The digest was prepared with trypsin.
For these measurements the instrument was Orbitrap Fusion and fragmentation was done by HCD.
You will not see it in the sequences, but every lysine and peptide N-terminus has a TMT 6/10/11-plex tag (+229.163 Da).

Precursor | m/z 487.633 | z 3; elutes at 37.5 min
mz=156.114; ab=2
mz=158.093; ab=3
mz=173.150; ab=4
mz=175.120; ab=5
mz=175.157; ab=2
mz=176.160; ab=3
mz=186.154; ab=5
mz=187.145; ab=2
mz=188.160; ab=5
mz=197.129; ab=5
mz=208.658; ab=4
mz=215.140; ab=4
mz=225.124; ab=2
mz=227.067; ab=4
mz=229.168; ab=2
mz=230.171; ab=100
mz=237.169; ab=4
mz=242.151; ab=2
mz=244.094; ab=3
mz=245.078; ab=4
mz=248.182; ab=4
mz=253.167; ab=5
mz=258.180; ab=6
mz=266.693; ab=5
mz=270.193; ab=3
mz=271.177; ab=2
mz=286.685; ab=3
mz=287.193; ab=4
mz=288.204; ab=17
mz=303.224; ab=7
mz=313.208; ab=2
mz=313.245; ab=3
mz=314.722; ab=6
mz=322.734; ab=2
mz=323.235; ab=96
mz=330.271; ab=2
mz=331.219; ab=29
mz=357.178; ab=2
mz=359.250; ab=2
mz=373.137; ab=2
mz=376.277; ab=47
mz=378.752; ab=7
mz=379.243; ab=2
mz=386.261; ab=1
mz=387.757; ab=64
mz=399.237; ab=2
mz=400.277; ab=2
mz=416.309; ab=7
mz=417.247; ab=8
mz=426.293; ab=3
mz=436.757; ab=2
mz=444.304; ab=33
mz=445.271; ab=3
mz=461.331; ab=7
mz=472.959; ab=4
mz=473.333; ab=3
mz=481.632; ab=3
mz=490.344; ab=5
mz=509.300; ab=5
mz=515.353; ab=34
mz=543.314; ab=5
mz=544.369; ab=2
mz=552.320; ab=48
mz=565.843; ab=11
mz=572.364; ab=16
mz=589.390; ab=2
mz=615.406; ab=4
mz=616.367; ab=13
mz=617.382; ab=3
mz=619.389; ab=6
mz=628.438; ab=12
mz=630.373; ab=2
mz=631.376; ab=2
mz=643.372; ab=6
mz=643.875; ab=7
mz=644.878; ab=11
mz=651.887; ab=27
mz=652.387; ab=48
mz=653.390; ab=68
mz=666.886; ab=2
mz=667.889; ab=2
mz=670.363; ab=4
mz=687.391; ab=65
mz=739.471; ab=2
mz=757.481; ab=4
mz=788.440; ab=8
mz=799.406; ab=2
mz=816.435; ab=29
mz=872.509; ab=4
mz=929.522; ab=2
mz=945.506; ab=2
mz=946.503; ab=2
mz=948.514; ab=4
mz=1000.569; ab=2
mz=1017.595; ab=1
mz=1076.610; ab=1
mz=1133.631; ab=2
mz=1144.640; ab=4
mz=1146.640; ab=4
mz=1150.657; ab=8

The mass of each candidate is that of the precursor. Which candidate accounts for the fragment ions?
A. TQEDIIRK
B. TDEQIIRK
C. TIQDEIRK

Choose C, TIQDEIRK. b and y ions matched in the spectrum: 8 for A, 8 for B and 15 for C.

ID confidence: 0.99
Peak assignments: int(DE-H2O) 227.07, cleaved tag 230.17, int(IQ) 242.15, int(QD) 244.09, int(DE) 245.08, y2-NH3^2+ 258.18, y2^2+ 266.69, int(IR) 270.19, a1 303.22, y3-NH3^2+ 314.72, y3^2+ 323.24, b1 331.22, int(IQD) 357.18, y1-NH3 359.25, int(QDE) 373.14, y1 376.28, y4-H2O^2+ 378.75, y4-NH3^2+ 379.24, y4^2+ 387.76, int(EIR) 399.24, a2 416.31, b2-H2O 426.29, y5-NH3^2+ 436.76, b2 444.30, y5^2+ 445.27, precursor-H2O^3+ 481.63, y6^2+ 509.30, y2-NH3 515.35, b7^2+ 543.31, a3 544.37, y7^2+ 565.84, b3 572.36, y3-NH3 628.44, b4-NH3 670.36, b4 687.39, y4-NH3 757.48, a5 788.44, b5-NH3 799.41, b5 816.44, y5-NH3 872.51, b6 929.52, y6-NH3 1000.57, y6 1017.60